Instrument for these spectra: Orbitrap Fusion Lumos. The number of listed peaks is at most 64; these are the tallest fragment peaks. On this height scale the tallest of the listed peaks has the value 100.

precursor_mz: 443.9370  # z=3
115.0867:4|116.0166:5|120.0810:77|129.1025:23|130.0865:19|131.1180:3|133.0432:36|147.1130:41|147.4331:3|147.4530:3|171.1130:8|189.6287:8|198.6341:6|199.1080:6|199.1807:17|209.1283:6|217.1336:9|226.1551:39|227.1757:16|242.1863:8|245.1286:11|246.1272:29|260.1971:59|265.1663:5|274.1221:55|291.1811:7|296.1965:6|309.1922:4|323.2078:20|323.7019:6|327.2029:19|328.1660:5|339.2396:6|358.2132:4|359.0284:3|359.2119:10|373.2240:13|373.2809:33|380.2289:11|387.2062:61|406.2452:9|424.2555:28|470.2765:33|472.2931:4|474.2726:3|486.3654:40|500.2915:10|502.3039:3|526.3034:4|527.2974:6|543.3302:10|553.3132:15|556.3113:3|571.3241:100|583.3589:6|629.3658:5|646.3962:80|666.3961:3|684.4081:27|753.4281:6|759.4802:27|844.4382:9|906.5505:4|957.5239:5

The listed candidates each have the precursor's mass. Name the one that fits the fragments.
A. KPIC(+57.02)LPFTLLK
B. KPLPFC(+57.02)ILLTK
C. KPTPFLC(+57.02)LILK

Selected: C, KPTPFLC(+57.02)LILK.

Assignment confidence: 99%
Peaks accounted for: y1 147.1130; y2 260.1971; y3 373.2809; y4 486.3654; y5 646.3962; y5^2+ 323.7019; y6 759.4802; y7 906.5505; y8^2+ 502.3039; b2 226.1551; b3 327.2029; b4 424.2555; b5 571.3241; b6 684.4081; b7 844.4382; b8 957.5239; y1-H2O 129.1025; y1-NH3 130.0865; y2-H2O 242.1863; y5-NH3 629.3658; b2-NH3 209.1283; b3-H2O 309.1922; b4-H2O 406.2452; b5-H2O 553.3132; b6-H2O 666.3961; b9-NH3^2+ 527.2974; a5 543.3302; int(PT-CO) 171.1130; int(PT) 199.1080; int(LI-CO) 199.1807; int(PF-CO) 217.1336; int(LI) 227.1757; int(PF) 245.1286; int(LC(+57.02)-CO) 246.1272; int(LC(+57.02)) 274.1221; int(PFL) 358.2132; int(LC(+57.02)L) 387.2062; int(LC(+57.02)LI) 500.2915; int(PTPFL) 556.3113; immonium F 120.0810; immonium C(cam) 133.0432